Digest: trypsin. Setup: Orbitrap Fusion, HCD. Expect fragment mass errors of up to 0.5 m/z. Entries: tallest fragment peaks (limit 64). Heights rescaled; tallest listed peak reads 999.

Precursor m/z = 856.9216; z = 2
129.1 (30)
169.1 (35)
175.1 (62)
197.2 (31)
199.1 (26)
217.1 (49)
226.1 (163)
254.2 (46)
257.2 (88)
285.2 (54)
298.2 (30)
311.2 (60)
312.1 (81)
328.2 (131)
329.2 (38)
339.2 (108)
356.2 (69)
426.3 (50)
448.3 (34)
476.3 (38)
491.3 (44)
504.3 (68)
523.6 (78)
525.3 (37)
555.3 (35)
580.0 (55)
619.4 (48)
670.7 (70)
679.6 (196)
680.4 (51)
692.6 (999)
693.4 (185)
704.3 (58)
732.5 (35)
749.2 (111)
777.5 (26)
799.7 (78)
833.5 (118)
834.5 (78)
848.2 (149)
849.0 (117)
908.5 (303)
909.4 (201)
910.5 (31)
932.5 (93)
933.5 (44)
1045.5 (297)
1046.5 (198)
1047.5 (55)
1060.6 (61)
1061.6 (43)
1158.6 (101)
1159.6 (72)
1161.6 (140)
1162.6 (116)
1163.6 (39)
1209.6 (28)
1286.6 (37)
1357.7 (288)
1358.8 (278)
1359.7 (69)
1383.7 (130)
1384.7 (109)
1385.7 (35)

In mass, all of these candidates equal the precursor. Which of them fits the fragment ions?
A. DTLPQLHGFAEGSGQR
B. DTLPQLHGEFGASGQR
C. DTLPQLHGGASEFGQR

A = DTLPQLHGFAEGSGQR.

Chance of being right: 0.99
Interpreted peaks: y1 175.1, b2-H2O 199.1, b2 217.1, y2-H2O 285.2, b3-H2O 312.1, y8++ 426.3, y5 504.3, y10++ 523.6, b5 555.3, y11++ 580.0, y13++ 692.6, y7 704.3, y14++ 749.2, a7 777.5, y15++ 799.7, y8-H2O 833.5, precursor-H2O++ 848.2, y9 908.5, y9 M+1 909.4, y10 1045.5, y10 M+1 1046.5, y11 1158.6, y11 M+1 1159.6, b11 1209.6, y12 1286.6, y13 1383.7, y13 M+1 1384.7